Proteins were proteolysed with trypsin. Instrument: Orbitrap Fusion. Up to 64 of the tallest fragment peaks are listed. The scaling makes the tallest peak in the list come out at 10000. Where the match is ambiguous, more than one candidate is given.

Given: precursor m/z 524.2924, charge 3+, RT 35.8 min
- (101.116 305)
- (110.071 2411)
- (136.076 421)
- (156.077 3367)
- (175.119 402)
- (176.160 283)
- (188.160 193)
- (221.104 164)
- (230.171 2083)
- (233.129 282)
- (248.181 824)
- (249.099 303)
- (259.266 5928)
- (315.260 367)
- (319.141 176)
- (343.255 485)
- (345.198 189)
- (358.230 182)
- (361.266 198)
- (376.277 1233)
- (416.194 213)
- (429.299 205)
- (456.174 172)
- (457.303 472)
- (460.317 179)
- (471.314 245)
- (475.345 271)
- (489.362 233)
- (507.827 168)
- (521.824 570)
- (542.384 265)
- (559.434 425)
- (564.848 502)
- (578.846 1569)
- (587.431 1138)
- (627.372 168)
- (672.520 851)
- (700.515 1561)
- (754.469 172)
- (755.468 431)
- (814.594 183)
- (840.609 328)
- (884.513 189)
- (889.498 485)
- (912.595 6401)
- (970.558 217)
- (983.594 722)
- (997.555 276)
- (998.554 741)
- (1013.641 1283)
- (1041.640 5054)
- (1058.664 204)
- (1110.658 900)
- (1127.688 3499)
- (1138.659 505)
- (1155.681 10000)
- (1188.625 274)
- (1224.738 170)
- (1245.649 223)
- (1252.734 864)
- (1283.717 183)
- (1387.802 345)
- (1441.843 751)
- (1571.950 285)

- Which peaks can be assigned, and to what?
  156.08 is y1 +H; 319.14 is y2 +Y; 416.19 is y3 +P; 587.43 is b1 +(tmt)-K(tmt); 700.52 is b2 +L; 912.60 is b4 +PD; 1041.64 is b5 +E; 1155.68 is b6 +N; 1252.73 is b7 +P; 1138.66 is b6-17; 559.43 is a1; 672.52 is a2; 1013.64 is a5; 1127.69 is a6; 1224.74 is a7; 456.17 is internal-PDEN; 110.07 is immonium H; 136.08 is immonium Y; 230.17 is whole tag

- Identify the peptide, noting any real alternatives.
  (tmt)-K(tmt)LPDENPYH
P(correct): 0.99

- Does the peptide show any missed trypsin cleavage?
  Cleavage was missed after K1, for a total of 1.

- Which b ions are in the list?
  b1, b2, b4, b5, b6 and b7.

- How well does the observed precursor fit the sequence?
  That is an error of -0.2 ppm, since the calculated m/z is 524.2925.